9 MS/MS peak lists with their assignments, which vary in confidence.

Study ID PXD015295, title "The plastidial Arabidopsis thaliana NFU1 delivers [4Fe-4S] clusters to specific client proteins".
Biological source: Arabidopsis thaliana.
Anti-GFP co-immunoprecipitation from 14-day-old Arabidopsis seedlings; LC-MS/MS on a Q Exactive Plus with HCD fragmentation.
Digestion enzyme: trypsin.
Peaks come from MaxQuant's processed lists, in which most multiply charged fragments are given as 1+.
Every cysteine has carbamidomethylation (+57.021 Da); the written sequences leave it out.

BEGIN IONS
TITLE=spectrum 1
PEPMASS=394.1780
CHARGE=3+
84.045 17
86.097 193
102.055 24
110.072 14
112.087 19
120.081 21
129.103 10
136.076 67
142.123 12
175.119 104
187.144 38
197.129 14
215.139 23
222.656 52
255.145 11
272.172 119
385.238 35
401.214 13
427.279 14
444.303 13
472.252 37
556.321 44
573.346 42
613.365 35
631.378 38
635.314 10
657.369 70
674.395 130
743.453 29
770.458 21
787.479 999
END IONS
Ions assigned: 84.045: immonium E-H2O; 102.055: immonium E; 110.072: immonium H; 112.087: immonium R-NH3; 120.081: immonium F; 136.076: immonium Y; 175.119: y1; 255.145: y2-NH3; 272.172: y2; 401.214: y3; 472.252: y4; 635.314: y5
Peptide: NM(+15.99)HFYAEPR, 99%

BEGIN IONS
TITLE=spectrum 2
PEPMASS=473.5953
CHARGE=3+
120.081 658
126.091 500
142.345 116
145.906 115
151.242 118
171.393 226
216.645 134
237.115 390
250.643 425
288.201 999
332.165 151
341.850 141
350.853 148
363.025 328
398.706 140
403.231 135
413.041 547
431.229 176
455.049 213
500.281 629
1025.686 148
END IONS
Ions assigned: 120.081: immonium F; 250.643: y4^2+; 288.201: y2; 332.165: b3; 403.231: y3; 431.229: b4; 500.281: y4
Peptide: LAM(+15.99)VLFDIPDIR, 90%

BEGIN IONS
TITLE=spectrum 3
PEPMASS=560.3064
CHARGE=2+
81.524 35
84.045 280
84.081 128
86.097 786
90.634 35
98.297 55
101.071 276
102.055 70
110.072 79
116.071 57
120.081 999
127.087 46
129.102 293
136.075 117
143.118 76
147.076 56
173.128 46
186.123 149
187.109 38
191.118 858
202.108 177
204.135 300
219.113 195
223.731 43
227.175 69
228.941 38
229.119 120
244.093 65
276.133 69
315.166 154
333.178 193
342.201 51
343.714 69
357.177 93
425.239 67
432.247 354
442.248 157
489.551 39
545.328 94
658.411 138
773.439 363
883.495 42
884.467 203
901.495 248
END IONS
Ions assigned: 84.045: immonium E-H2O; 84.081: immonium K-NH3; 86.097: immonium L/I; 101.071: immonium Q; 102.055: immonium E; 120.081: immonium F; 129.102: y1-H2O; 186.123: y2-H2O; 187.109: y2-NH3; 191.118: a2; 204.135: y2; 219.113: b2; 227.175: internal LI; 229.119: internal DL; 244.093: internal QD; 276.133: internal FQ; 315.166: y3-H2O; 333.178: y3; 342.201: internal DLI; 357.177: internal QDL; 432.247: y4; 442.248: y8-H2O^2+; 545.328: y5; 658.411: y6; 773.439: y7; 883.495: y8-H2O; 884.467: y8-NH3; 901.495: y8
Peptide: AFQDLIVEGK, 99%

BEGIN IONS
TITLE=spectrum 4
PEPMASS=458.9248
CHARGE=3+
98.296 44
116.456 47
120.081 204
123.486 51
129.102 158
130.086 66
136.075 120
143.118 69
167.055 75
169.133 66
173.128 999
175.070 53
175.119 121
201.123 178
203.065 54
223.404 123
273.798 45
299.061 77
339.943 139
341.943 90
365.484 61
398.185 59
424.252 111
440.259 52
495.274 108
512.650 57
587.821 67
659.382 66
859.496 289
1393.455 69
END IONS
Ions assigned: 173.128: a2; 175.070: internal DS-CO; 175.119: y1; 201.123: b2; 203.065: internal DS; 587.821: y10^2+; 659.382: y5; 859.496: y7
Peptide: SIDSISLNLEKR, 90%

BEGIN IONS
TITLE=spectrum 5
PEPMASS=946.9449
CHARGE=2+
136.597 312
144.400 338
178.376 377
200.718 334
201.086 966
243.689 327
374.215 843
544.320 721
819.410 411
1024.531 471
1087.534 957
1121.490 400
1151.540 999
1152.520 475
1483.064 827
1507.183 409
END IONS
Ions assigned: 201.086: b2; 374.215: y3; 544.320: y5; 819.410: y7; 1087.534: y10-CH4SO; 1151.540: y10
Peptide: AEIEGEIGM(+15.99)QQM(+15.99)GLQAR, 90%

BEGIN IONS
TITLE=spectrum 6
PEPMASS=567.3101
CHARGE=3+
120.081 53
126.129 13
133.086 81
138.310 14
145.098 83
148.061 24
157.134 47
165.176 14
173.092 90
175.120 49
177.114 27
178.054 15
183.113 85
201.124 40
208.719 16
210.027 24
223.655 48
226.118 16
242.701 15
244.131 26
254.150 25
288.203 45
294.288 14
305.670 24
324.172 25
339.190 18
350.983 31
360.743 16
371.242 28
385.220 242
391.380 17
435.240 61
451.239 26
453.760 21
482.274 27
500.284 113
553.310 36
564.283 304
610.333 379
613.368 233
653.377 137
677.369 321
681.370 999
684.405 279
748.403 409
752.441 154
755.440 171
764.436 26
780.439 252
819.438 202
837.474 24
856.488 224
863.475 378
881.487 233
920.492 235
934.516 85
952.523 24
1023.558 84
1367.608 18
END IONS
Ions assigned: 339.190: y5^2+; 435.240: y3; 564.283: y4; 677.369: y5; 748.403: y6; 934.516: b10-H2O; 952.523: b10; 1023.558: b11
Peptide: GSEAIGLAPRALEKCK, 80%

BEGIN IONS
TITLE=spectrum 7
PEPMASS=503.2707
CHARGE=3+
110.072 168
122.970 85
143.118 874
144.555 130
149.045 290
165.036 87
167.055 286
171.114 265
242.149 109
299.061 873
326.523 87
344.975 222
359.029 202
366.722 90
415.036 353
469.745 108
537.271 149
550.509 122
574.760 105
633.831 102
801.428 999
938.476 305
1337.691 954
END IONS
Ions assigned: 110.072: immonium H; 143.118: a2; 171.114: b2; 242.149: b3; 469.745: y9^2+; 537.271: b12-H2O^2+; 633.831: y13^2+; 801.428: y8; 938.476: y9; 1337.691: y14
Peptide: AVAASAVHPASEGGKR, 90%

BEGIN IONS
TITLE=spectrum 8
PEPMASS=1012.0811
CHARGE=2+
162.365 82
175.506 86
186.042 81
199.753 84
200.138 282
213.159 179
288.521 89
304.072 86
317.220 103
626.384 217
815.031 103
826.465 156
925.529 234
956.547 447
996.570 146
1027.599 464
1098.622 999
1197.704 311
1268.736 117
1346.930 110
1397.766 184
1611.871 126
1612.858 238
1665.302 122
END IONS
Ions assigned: 200.138: internal AK; 213.159: b2; 317.220: y3; 626.384: b6; 826.465: b8; 925.529: b9; 956.547: y11; 996.570: b10; 1027.599: y12; 1098.622: y13; 1197.704: y14; 1268.736: y15; 1397.766: y16; 1611.871: y18
Peptide: IVAKDVEAVAAGGGVQAAVAVK, 90%

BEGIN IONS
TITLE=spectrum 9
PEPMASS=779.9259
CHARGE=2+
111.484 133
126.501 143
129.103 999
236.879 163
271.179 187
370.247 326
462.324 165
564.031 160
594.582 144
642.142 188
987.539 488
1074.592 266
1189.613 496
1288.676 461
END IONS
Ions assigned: 129.103: y1-H2O; 271.179: b3; 370.247: b4; 987.539: y10; 1074.592: y11; 1189.613: y12; 1288.676: y13
Peptide: AAKVDSPASVTAQSVK, 90%